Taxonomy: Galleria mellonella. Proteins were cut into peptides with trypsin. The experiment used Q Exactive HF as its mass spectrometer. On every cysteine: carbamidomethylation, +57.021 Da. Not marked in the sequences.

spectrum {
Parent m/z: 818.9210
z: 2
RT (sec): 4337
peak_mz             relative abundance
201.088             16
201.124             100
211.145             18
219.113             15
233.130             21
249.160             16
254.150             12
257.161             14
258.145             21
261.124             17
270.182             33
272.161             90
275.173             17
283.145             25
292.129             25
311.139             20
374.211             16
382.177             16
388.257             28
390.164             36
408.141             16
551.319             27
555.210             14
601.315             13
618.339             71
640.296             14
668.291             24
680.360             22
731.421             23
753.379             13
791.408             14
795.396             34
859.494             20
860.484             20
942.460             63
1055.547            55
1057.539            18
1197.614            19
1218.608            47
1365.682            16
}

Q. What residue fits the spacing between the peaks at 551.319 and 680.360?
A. The step is 129.041; glutamate (E) has residue mass 129.043 and matches it.

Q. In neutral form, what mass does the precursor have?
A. Computed: 1635.827 Da. Method: (m/z − 1.00728) × 2.

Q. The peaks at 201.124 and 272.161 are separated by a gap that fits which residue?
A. The spacing comes out at 71.037. That corresponds to alanine (A), residue mass 71.037.

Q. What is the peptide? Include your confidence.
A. SLAFYLFDEYLQK (prob. 0.99)

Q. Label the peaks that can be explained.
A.
  201.12 b2
  219.11 int(AF)
  254.15 b3-H2O
  257.16 y2-H2O
  258.15 y2-NH3
  272.16 b3
  275.17 y2
  283.15 int(FY-CO)
  311.14 int(FY)
  382.18 int(AFY)
  388.26 y3
  408.14 int(DEY)
  551.32 y4
  555.21 int(FDEY)
  680.36 y5
  795.40 y6
  942.46 y7
  1055.55 y8
  1218.61 y9
  1365.68 y10

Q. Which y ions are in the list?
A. y2, y3, y4, y5, y6, y7, y8, y9 and y10.

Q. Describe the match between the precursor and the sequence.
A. The m/z calculates to 818.9165, so the error is +5.5 ppm.